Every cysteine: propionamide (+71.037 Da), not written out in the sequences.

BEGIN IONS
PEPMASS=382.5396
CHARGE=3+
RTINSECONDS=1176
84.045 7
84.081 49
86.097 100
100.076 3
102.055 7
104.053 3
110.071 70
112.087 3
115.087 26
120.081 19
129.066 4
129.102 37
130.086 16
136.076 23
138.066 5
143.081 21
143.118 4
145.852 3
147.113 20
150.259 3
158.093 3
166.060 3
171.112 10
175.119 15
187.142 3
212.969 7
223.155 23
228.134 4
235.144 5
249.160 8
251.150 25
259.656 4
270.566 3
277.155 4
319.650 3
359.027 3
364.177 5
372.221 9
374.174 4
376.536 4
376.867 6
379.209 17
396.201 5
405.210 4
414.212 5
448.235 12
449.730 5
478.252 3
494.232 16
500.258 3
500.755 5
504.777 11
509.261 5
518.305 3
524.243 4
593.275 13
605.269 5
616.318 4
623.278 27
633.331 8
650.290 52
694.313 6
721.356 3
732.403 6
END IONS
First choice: HLYVDRNTK (prob. 0.99)
Modified residues: none | Formula: C50H80N16O15 | Monoisotopic mass: 1144.5989 Da | Explained intensity: 57% | Bond coverage: 7 of 8 | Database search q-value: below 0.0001 | From protein: Succinate--CoA ligase [ADP/GDP-forming] subunit alpha, mitochondrial (SUCLG1, Q58DR8) | Species: Bos taurus
Annotated peaks: immonium L/I at 86.10; immonium H at 110.07; immonium K-NH3 at 84.08; y1-H2O at 129.10; b2 at 251.15; immonium Y at 136.08; a2 at 223.16; y1 at 147.11; y1-NH3 at 130.09; y7^2 at 448.24; y8^2 at 504.78; y5 at 633.33; int(LY-CO) at 249.16; y6 at 732.40; prec-NH3^3 at 376.87; b3 at 414.21; b7^2 at 449.73; b3-H2O at 396.20; y4^2 at 259.66; prec-H2O^3 at 376.54; int(LY) at 277.16; b8^2 at 500.26; immonium R-NH3 at 112.09; y4 at 518.31
Another precursor seems to contribute: IGGMTER (2+), giving b2 at 171.11; y1 at 175.12; b3 at 228.13; y3 at 405.21; y5 at 593.28; y6 at 650.29

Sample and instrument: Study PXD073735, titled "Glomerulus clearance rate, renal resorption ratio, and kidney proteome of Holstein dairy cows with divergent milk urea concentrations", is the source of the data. Source species: Bos taurus. The sample: strain: German Holstein; material: kidney cortex and medulla; medium: total mixed ration, 15% crude protein. The digesting enzyme was trypsin. Instrument used: Q Exactive HF.